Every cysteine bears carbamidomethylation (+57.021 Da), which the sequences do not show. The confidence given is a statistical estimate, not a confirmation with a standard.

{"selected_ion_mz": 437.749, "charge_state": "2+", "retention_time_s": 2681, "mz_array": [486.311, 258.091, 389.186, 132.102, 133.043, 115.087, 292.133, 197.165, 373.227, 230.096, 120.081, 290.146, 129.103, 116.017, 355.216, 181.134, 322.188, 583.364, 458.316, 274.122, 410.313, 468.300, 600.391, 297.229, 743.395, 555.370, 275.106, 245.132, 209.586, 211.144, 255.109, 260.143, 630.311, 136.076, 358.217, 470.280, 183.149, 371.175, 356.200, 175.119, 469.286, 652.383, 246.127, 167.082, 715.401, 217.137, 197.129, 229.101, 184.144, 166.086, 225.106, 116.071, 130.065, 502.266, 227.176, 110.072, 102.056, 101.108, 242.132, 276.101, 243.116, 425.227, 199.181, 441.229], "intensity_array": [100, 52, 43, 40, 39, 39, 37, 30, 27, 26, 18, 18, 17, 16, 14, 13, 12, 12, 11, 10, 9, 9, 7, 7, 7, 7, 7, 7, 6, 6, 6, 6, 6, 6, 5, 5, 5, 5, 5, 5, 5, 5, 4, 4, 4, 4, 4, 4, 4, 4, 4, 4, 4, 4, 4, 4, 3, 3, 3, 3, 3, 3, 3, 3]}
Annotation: y1+ at 132.102; y2+ at 292.133; y3+ at 389.186; y4+ at 502.266; b2+ at 260.143; b3+ at 373.227; b4+ at 486.311; b5+ at 583.364; b6+ at 743.395; y2-H2O+ at 274.122; y3-H2O+ at 371.175; b2-H2O+ at 242.132; b2-NH3+ at 243.116; b3-H2O+ at 355.216; b3-NH3+ at 356.200; b4-H2O+ at 468.300; b4-NH3+ at 469.286; a1+ at 101.108; a4+ at 458.316; a5+ at 555.370; a6+ at 715.401; internal-LP-CO at 183.149; internal-IL-CO at 199.181; internal-LP at 211.144; internal-MI-CO at 217.137; internal-IL at 227.176; internal-PC-CO at 230.096; internal-MI at 245.132; internal-PC at 258.091; internal-MIL at 358.217; imm C(cam) at 133.043
Candidate peptides:
#1 KMILPCL 99%
Modifications: only the fixed ones; Molecular formula: C39H71N9O9S2; Explained intensity: 64%; Bonds covered: 5 of 6; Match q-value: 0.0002; Measured neutral mass: 873.483 Da

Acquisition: The sample was prepared from Macrostomum lignano. Experimental condition: strain: DV1; material: tail tissue; extract: deglycosylated. Protease used: Lys-N. Measured on Q Exactive (HCD).